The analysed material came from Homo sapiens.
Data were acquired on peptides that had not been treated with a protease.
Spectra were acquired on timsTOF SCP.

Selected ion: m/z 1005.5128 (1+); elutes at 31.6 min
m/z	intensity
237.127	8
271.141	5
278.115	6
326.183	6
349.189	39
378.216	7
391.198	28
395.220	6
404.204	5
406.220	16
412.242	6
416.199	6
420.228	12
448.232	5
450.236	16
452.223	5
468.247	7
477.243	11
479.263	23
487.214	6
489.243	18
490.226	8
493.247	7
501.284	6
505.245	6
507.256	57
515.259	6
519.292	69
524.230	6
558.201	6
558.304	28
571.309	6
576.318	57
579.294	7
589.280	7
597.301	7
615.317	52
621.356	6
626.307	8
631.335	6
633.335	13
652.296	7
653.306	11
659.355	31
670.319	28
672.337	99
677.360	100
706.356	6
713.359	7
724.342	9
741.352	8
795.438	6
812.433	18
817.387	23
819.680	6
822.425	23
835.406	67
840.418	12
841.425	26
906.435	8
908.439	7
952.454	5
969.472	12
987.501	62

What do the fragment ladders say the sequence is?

The precursor has m/z 1005.5128 and charge 1+, which gives a neutral mass of 1004.506 Da.

Take water plus a proton (19.018) as the start and read the y series from the C-terminus:
y ion 487.214: +468.196 = a stretch that the mass alone does not identify
y ion 615.317: +128.103 = K
y ion 672.337: +57.020 = G
y ion 835.406: +163.069 = Y
y ion 906.435: +71.029 = A
Taking the last y ion from MH+ leaves 99.08 = V

From a start of one proton (1.007), the b ions read from the N-terminal end:
b ion 391.198: +390.191 = a stretch that the mass alone does not identify
b ion 519.292: +128.094 = K
b ion 576.318: +57.026 = G
b ion 677.360: +101.042 = T
b ion 840.418: +163.058 = Y
Last b ion to MH+ minus water: 147.08 = F

The matched peptide is VAYGKGTYF, calculated mass 1004.497 Da.

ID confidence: 99%
Assigned peaks: 677.360: b_7, 672.337: y_6, 519.292: b_5, 835.406: y_7, 987.501: prec-H2O, 576.318: b_6, 615.317: y_5, 349.189: internal YGK, 659.355: b_7-H2O, 558.304: b_6-H2O, 391.198: b_4, 822.425: b_8-H2O, 817.387: y_7-H2O, 812.433: a_8, 450.236: internal KGTY, 840.418: b_8, 420.228: internal AYGK, 906.435: y_8, 597.301: y_5-H2O, 487.214: y_4, 501.284: b_5-H2O